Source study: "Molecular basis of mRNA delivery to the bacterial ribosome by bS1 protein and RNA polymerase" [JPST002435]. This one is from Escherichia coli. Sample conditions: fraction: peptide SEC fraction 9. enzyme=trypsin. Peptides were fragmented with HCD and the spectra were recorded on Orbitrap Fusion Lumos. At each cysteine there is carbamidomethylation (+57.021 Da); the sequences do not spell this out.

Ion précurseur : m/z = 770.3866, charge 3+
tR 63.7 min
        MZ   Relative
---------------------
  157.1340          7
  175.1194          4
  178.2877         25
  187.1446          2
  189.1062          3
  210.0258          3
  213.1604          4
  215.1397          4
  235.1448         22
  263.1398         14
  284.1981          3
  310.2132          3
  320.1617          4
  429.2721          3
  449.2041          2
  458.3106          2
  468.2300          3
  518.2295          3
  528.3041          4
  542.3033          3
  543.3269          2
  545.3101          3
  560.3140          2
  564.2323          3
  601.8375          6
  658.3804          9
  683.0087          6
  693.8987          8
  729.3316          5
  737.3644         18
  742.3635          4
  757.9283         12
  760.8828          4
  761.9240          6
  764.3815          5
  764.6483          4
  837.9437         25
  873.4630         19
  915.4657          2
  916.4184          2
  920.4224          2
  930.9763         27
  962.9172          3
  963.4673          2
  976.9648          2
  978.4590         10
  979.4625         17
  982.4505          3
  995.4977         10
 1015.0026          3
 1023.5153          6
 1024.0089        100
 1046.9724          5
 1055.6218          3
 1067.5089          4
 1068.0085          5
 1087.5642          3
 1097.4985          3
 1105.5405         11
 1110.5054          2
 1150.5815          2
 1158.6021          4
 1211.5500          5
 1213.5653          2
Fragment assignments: 175.1194 is y1 +R | 458.3106 is y4 +AIV | 528.3041 is y9^2 | 601.8375 is y10^2 +F | 658.3804 is y11^2 +L | 693.8987 is y12^2 +A | 757.9283 is y13^2 +Q | 837.9437 is y14^2 +C | 873.4630 is y15^2 +A | 930.9763 is y16^2 +N[Deamidated] | 995.4977 is y17^2 +E | 1024.0089 is y18^2 +G | 683.0087 is y18^3 | 1105.5405 is y19^2 +Y | 737.3644 is y19^3 | 263.1398 is b2 +VY | 320.1617 is b3 +G | 449.2041 is b4 +E | 564.2323 is b5 +N[Deamidated] | 1015.0026 is y18-18^2 | 235.1448 is a2 | 764.3815 is precursor-18^3 | 213.1604 is IV internal | 284.1981 is AIV internal
Best candidate: VYGEN[Deamidated]ACQALFQSRPEAIVR (very strong)
Mods: deamidation on N5
Calculated monoisotopic mass: 2308.1270 Da
Precursor mass error: +4.7 ppm
Intensity explained: 64%
Protein: Uncharacterized tRNA/rRNA methyltransferase YfiF (yfiF, P0AGJ6)
Residues: 110-129
Species: Escherichia coli
Order taken from the database: Q12-E16, A17-V19